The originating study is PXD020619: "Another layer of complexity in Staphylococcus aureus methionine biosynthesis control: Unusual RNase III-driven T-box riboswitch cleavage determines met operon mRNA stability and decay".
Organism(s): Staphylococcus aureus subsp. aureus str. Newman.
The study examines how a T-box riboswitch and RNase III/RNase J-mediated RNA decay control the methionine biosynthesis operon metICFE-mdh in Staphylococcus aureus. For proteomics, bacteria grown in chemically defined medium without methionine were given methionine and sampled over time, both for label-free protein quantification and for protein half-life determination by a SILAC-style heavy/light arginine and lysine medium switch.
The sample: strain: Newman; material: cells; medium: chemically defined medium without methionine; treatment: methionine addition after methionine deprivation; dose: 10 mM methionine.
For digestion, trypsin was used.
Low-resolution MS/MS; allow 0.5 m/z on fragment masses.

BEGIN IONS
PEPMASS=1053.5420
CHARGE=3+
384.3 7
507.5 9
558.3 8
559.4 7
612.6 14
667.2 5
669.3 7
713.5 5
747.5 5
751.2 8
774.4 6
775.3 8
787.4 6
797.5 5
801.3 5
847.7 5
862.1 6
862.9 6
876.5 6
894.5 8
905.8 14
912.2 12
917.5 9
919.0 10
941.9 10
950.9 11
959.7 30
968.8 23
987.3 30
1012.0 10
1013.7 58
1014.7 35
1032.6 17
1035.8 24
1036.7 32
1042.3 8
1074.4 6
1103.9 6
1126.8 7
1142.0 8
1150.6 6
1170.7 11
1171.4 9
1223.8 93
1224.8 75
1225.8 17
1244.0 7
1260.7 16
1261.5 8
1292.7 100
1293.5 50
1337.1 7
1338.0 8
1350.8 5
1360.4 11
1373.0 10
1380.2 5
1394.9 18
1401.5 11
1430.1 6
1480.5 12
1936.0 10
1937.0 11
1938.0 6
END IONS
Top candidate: SLTGGC[Carbamidomethyl]PM[Oxidation]GPYIVTKDELPLPENVNIVTK [probable, 90%]
Modified residues: carbamidomethylation on C6 and oxidation on M8; Theoretical neutral mass: 3157.6039 Da; Precursor error: +0.1 ppm; Cleavages seen: 10 of 28; From protein: Uncharacterized protein SAV0968 (SAV0968, Q99VC2); Location: 195-223; Neutral mass: 3157.604 Da; Residues whose order the peaks leave open: S1-C6, P7-G9, P10-Y11, I12-V13, T14-D16, P21-E22, N23-K29
Peak labels:
- y7, 787.4
- y9 +PE, 1013.7
- y9^2, 507.5
- y10 +L, 1126.8
- y11 +P, 1223.8
- y11^2, 612.6
- y16^2, 905.8
- y18^2 +IV, 1012.0
- y20^2 +PY, 1142.0
- y23^2 +PM[Oxidation]G, 1292.7
- y23^3, 862.1
- b16^2, 847.7
- b17^2 +E, 912.2
- b18 +L, 1936.0
- b18^2, 968.8
- b6-H2O, 558.3
- b18-H2O^2, 959.7
- y9 iso1, 1014.7
- y11 iso1, 1224.8
- b18 iso1, 1937.0